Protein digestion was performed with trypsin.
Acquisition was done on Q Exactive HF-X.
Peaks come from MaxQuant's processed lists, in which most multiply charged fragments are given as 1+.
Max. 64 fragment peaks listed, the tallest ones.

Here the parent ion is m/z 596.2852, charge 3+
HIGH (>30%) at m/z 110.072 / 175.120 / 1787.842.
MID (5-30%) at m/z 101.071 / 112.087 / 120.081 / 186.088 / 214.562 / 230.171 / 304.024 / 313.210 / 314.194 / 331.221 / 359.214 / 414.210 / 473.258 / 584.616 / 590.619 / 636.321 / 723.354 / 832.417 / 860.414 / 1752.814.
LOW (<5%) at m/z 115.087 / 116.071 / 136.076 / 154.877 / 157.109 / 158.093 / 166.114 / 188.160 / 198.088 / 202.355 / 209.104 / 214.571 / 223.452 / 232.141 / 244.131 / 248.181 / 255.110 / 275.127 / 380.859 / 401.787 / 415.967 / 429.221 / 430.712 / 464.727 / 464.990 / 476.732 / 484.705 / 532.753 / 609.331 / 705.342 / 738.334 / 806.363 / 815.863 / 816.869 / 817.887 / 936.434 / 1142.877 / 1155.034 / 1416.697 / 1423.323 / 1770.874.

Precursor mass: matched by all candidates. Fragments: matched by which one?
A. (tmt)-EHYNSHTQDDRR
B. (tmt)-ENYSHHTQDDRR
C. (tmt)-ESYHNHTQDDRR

B
b and y ion matches: 6 for A, 10 for B and 6 for C.

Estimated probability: 99%
Annotated peaks:
101.071 → imm. Q
110.072 → imm. H
112.087 → imm. R-NH3
136.076 → imm. Y
157.109 → y1-H2O+
158.093 → y1-NH3+
166.114 → y2++
175.120 → y1+
230.171 → cleaved tag
275.127 → internal-HH
313.210 → y2-H2O+
314.194 → y2-NH3+
331.221 → y2+
359.214 → b1+
429.221 → y3-NH3+
430.712 → b5++
473.258 → b2+
532.753 → y8++
636.321 → b3+
705.342 → b4-H2O+
723.354 → b4+
832.417 → a5+
860.414 → b5+